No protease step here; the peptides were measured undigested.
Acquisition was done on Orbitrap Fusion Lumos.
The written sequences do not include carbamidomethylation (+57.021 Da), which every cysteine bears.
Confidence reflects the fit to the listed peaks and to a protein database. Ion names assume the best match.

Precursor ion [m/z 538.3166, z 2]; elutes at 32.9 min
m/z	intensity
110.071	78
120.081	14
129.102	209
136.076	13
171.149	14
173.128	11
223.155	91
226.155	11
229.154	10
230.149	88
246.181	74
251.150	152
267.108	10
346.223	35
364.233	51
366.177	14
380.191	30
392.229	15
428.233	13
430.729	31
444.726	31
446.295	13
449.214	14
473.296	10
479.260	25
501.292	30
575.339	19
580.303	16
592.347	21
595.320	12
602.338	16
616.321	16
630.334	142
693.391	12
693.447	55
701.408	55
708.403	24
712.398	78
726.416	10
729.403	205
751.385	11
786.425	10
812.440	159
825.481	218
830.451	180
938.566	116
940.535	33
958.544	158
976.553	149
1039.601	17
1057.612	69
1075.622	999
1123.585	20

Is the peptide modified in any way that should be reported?
None to report.

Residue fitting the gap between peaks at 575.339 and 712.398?
They sit 137.059 apart, and that matches histidine (H) (residue mass 137.059).

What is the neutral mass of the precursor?
1074.619 Da. Working: subtract the proton mass 1.00728 from the m/z, then multiply by 2.

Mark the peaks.
m/z 1075.622: precursor
m/z 825.481: y7
m/z 729.403: b6
m/z 830.451: b7
m/z 812.440: b7-H2O
m/z 958.544: b8
m/z 251.150: b2
m/z 630.334: b5
m/z 938.566: y8
m/z 223.155: a2
m/z 230.149: internal TK
m/z 110.071: immonium H
m/z 712.398: y6
m/z 246.181: y2
m/z 701.408: a6
m/z 364.233: b3
m/z 346.223: b3-H2O
m/z 940.535: b8-H2O
m/z 380.191: internal IHE
m/z 501.292: b4
m/z 479.260: internal IHEV
m/z 575.339: y5
m/z 602.338: a5
m/z 366.177: internal HEV
m/z 446.295: y4
m/z 473.296: a4
m/z 267.108: internal HE
m/z 229.154: y2-NH3

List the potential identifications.
HLIHEVTKV, 0.99

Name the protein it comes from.
Neutral alpha-glucosidase AB (GANAB, Q14697, Homo sapiens), residues 77 to 85.

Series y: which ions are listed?
y2, y4, y5, y6, y7 and y8.